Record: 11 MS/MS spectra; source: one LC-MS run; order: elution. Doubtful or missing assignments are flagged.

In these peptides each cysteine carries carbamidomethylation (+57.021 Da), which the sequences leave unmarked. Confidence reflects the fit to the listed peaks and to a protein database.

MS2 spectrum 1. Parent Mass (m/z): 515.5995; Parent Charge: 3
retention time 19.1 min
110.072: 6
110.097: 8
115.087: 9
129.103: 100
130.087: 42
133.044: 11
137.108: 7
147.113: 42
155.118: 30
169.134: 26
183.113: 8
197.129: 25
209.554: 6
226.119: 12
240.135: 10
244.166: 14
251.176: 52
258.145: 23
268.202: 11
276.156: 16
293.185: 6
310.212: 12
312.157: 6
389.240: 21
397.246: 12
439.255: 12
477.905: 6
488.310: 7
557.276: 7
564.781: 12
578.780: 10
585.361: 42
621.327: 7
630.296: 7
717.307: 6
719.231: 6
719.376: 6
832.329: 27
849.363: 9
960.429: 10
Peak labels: 147.11 is y1 +K; 276.16 is y2 +E; 389.24 is y3 +L; 488.31 is y4 +V; 585.36 is y5 +P; 293.19 is y5^2+; 268.20 is b2 +[+26.0157]-LK; 397.25 is b3 +E; 557.28 is b4 +C; 717.31 is b5 +C; 832.33 is b6 +D; 960.43 is b7 +K; 578.78 is b9^2+ +PV; 129.10 is y1-H2O; 130.09 is y1-NH3; 258.15 is y2-H2O; 630.30 is y10-H2O^2+; 251.18 is b2-NH3; 169.13 is int(PV-CO); 197.13 is int(PV); 310.21 is int(PVL); 439.26 is int(PVLE); 133.04 is imm. C(cam)
Proposed peptide: [+26.0157]-LKECCDKPVLEK
Probability correct: 90%
Bonds covered: 10 of 11
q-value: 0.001

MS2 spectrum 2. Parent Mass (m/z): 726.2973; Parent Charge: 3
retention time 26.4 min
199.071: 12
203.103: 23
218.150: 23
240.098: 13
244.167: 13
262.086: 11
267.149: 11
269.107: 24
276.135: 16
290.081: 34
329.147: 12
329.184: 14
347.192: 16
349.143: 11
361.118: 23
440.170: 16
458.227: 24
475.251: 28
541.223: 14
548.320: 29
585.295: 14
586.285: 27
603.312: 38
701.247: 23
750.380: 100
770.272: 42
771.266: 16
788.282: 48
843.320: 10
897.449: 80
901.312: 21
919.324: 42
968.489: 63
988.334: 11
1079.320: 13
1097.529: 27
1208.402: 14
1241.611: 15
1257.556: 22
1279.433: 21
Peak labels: 218.15 is y2 +AK; 347.19 is y3 +E; 475.25 is y4 +Q; 603.31 is y5 +Q; 750.38 is y6 +F; 897.45 is y7 +F; 968.49 is y8 +A; 1097.53 is y9 +E; 1257.56 is y10 +C; 269.11 is b2 +MH; 440.17 is b4 +GN; 541.22 is b5 +T; 701.25 is b6 +C; 788.28 is b7 +S; 919.32 is b8 +M; 1208.40 is b10 +CE; 1279.43 is b11 +A; 329.18 is y3-H2O; 458.23 is y4-NH3; 585.30 is y5-H2O; 586.29 is y5-NH3; 770.27 is b7-H2O; 901.31 is b8-H2O; 262.09 is int(TC); 276.14 is int(FQ); 290.08 is int(CE); 329.15 is int(QEA); 361.12 is int(CEA)
Proposed peptide: MHGNTCSMCEAFFQQEAK via the M+1 peak
Probability correct: 99%
Bonds covered: 14 of 17
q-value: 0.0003

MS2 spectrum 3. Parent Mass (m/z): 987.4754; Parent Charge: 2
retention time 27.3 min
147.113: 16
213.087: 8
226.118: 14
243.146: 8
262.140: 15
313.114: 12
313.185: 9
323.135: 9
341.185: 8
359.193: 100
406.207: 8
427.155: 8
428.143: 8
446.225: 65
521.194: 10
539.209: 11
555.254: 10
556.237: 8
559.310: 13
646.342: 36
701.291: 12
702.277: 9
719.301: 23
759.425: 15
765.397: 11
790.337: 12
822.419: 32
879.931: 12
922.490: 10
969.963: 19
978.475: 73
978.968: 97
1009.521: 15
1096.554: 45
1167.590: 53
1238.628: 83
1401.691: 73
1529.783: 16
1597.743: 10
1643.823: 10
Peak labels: 147.11 is y1 +K; 262.14 is y2 +D; 359.19 is y3 +P; 446.23 is y4 +S; 559.31 is y5 +L; 646.34 is y6 +S; 759.43 is y7 +L; 922.49 is y8 +Y; 1009.52 is y9 +S; 1096.55 is y10 +S; 1167.59 is y11 +A; 1238.63 is y12 +A; 1401.69 is y13 +Y; 1529.78 is y14 +K; 765.40 is y14^2+; 1643.82 is y15 +N; 822.42 is y15^2+; 879.93 is y16^2+ +N[+0.9840]; 341.19 is y3-H2O; 313.11 is b3-H2O; 427.16 is b4-H2O; 428.14 is b4-NH3; 555.25 is b5-H2O; 556.24 is b5-NH3; 719.30 is b6-NH3; 790.34 is b7-NH3; 1597.74 is b15-H2O; 978.48 is precursor-H2O^2+; 978.97 is precursor-NH3^2+; 213.09 is int(PD); 243.15 is int(NK); 406.21 is int(NKY)
Proposed peptide: QSN[+0.9840]NKYAASSYLSLSPDK
Probability correct: 98%
Bonds covered: 16 of 17
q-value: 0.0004

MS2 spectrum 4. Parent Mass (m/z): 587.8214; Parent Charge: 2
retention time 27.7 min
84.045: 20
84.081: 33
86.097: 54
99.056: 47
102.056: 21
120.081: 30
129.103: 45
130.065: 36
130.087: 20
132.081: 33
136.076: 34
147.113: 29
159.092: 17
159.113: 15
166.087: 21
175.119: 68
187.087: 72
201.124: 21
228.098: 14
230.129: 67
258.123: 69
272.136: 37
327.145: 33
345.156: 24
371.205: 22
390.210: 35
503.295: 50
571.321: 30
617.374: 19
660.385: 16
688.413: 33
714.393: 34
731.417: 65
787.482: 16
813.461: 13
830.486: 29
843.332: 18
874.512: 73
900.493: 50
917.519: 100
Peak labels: 175.12 is y1 +R; 390.21 is y3 +SQ; 503.30 is y4 +L; 660.39 is y5 +R[+0.9840]; 731.42 is y6 +A; 830.49 is y7 +V; 917.52 is y8 +S; 258.12 is b2 +AW; 345.16 is b3 +S; 714.39 is y6-NH3; 813.46 is y7-NH3; 900.49 is y8-NH3; 327.15 is b3-H2O; 230.13 is a2; 201.12 is int(LS); 84.05 is imm. Q-NH3; 86.10 is imm. L/I; 159.09 is imm. W
Proposed peptide: AWSVAR[+0.9840]LSQR
Probability correct: 90%
Bonds covered: 7 of 9
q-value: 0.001

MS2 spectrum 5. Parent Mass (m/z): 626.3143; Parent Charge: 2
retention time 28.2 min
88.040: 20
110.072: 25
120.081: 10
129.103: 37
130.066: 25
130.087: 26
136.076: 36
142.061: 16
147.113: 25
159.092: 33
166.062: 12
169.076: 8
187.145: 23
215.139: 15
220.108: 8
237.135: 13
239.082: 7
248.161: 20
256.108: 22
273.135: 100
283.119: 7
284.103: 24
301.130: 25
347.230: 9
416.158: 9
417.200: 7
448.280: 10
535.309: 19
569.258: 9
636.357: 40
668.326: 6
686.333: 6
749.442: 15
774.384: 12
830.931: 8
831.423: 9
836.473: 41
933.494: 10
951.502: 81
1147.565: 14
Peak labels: 147.11 is y1 +K; 248.16 is y2 +T; 347.23 is y3 +V; 448.28 is y4 +T; 535.31 is y5 +S; 636.36 is y6 +T; 749.44 is y7 +L; 836.47 is y8 +S; 951.50 is y9 +D; 301.13 is b2 +NW; 416.16 is b3 +D; 129.10 is y1-H2O; 130.09 is y1-NH3; 933.49 is y9-H2O; 283.12 is b2-H2O; 284.10 is b2-NH3; 273.14 is a2; 187.15 is int(LT-CO); 215.14 is int(LT); 417.20 is int(DSLT); 88.04 is imm. D; 159.09 is imm. W
Proposed peptide: NWDSLTSTVTK
Probability correct: 99%
Bonds covered: 9 of 10
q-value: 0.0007

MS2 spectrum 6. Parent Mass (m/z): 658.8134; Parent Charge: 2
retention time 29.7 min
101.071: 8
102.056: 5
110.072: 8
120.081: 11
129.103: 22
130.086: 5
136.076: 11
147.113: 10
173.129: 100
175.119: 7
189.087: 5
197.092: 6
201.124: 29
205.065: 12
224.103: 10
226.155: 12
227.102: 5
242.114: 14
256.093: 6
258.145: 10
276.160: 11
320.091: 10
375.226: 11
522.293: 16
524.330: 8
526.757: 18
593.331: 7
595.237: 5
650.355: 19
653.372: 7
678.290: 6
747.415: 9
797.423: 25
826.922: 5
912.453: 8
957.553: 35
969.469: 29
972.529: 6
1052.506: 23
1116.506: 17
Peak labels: none made
Proposed peptide: no reliable match

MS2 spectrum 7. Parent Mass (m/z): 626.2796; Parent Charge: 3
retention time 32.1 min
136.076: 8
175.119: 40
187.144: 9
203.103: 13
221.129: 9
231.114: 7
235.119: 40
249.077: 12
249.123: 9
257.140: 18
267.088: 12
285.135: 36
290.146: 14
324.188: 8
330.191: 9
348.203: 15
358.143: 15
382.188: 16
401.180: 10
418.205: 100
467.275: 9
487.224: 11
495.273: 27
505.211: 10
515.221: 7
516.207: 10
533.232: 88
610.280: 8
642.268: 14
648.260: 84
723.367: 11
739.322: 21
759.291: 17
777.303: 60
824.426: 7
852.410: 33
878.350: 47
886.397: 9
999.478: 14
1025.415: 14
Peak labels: 175.12 is y1 +R; 290.15 is y2 +D; 418.21 is y3 +Q; 533.23 is y4 +N[+0.9840]; 648.26 is y5 +D; 777.30 is y6 +E; 878.35 is y7 +T; 1025.42 is y8 +F; 348.20 is b3 +LPH; 495.27 is b4 +F; 723.37 is b6 +PM; 852.41 is b7 +E; 999.48 is b8 +F; 401.18 is y3-NH3; 515.22 is y4-H2O; 516.21 is y4-NH3; 759.29 is y6-H2O; 330.19 is b3-H2O; 467.28 is a4; 221.13 is int(FT-CO); 231.11 is int(FT-H2O); 235.12 is int(PH); 249.12 is int(FT); 257.14 is int(HF-CO); 285.14 is int(HF); 358.14 is int(PME); 382.19 is int(PHF); 505.21 is int(FPME); 610.28 is int(PHFPM); 739.32 is int(PHFPME)
Proposed peptide: LPHFPMEFTEDN[+0.9840]QDR
Probability correct: 98%
Bonds covered: 11 of 14
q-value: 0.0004

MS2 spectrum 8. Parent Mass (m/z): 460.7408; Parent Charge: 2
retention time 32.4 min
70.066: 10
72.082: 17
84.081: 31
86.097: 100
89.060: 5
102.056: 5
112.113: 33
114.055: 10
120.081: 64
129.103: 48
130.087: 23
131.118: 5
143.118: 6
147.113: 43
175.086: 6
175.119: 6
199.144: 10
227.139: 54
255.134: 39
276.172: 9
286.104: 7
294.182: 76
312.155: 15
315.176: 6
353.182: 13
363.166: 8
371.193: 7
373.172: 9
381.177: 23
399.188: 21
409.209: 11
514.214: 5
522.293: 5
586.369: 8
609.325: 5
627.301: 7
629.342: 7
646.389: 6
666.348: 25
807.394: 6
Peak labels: 147.11 is y1 +K; 294.18 is y2 +F; 409.21 is y3 +D; 522.29 is y4 +L; 609.33 is y5 +S; 666.35 is y6 +G; 255.13 is b2 +[+26.0157]-LD; 312.16 is b3 +G; 399.19 is b4 +S; 627.30 is b6 +LD; 129.10 is y1-H2O; 130.09 is y1-NH3; 276.17 is y2-H2O; 381.18 is b4-H2O; 112.11 is a1; 227.14 is a2; 371.19 is a4; 373.17 is int(DGSL); 84.08 is imm. K-NH3; 86.10 is imm. L/I; 120.08 is imm. F
Proposed peptide: [+26.0157]-LDGSLDFK
Probability correct: 90%
Bonds covered: 6 of 7
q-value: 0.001

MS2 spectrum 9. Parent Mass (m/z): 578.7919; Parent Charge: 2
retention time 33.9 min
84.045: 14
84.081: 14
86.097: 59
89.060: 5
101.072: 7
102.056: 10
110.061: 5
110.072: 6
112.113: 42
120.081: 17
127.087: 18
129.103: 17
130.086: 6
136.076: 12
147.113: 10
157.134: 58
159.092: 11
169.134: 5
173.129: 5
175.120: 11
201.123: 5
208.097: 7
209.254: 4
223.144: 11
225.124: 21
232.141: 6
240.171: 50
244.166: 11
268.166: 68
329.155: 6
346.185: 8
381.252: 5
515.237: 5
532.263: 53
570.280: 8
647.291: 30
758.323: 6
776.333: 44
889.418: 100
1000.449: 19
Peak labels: 175.12 is y1 +R; 232.14 is y2 +G; 346.19 is y3 +N; 532.26 is y4 +W; 647.29 is y5 +D; 776.33 is y6 +E; 889.42 is y7 +L; 268.17 is b2 +[+26.0157]-IQ; 381.25 is b3 +L; 329.16 is y3-NH3; 515.24 is y4-NH3; 758.32 is y6-H2O; 1000.45 is y8-NH3; 112.11 is a1; 240.17 is a2; 570.28 is precursor-NH3^2+; 84.05 is imm. E-H2O; 86.10 is imm. L/I; 101.07 is imm. Q; 102.06 is imm. E; 159.09 is imm. W
Proposed peptide: [+26.0157]-IQLEDWNGR
Probability correct: 90%
Bonds covered: 7 of 8
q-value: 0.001

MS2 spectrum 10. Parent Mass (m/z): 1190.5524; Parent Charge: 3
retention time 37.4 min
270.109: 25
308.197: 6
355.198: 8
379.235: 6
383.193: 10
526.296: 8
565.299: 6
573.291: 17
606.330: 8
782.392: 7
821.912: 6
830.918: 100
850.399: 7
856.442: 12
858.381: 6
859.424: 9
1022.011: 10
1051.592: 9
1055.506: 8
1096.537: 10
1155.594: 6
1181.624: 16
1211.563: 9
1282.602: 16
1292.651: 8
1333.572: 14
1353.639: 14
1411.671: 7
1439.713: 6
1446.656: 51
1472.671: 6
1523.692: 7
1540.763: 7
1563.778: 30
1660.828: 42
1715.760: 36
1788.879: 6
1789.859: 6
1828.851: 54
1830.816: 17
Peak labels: 1333.57 is b11; 1446.66 is b12 +L; 1715.76 is b15 +PGD; 858.38 is b15^2+; 1828.85 is b16 +L; 270.11 is int(PGD); 308.20 is int(LPP); 379.24 is int(PPLA); 383.19 is int(LPGD)
Proposed peptide: SQCLSEVERDELPGDLPPLAADFVEDKEVCK + an aluminium ion in place of three protons (+23.958 Da) (site open)
Probability correct: 40%
Alternatives: something unlisted - 60%

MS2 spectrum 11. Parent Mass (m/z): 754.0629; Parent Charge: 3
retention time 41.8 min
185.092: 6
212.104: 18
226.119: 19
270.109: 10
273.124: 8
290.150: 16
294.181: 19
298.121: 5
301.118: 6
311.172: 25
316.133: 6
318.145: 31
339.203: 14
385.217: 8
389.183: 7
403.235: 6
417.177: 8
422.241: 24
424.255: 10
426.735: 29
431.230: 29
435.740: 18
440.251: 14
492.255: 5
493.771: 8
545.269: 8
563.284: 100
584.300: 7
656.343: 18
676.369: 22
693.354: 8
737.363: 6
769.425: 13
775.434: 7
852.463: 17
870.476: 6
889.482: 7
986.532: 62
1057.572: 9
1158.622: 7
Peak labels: 294.18 is y2 +FK; 563.28 is y5 +PGD; 676.37 is y6 +L; 775.43 is y7 +V; 889.48 is y8 +N; 986.53 is y9 +P; 493.77 is y9^2+; 1057.57 is y10 +A; 1158.62 is y11 +T; 318.15 is b2 +[+26.0157]-QY; 431.23 is b3 +L; 656.34 is b5 +PQ; 769.43 is b6 +L; 870.48 is b7 +T; 545.27 is y5-H2O; 301.12 is b2-NH3; 852.46 is b7-H2O; 290.15 is a2; 403.24 is a3; 212.10 is int(PN); 226.12 is int(PQ); 270.11 is int(PGD); 311.17 is int(PNV); 339.20 is int(LPQ); 417.18 is int(PGDF); 424.26 is int(PNVL); 440.25 is int(PQLT)
Proposed peptide: [+26.0157]-QYLPQLTMTTAPNVLPGDFK
Probability correct: 90%
Bonds covered: 13 of 19
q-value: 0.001

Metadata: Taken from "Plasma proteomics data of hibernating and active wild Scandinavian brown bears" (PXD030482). Species sampled: Ursus arctos arctos. Recorded for this sample: material: blood plasma (EDTA); extract: 50K MWCO filter permeate. Peptides were generated by digestion with trypsin. Spectra were recorded on Q Exactive HF using HCD fragmentation.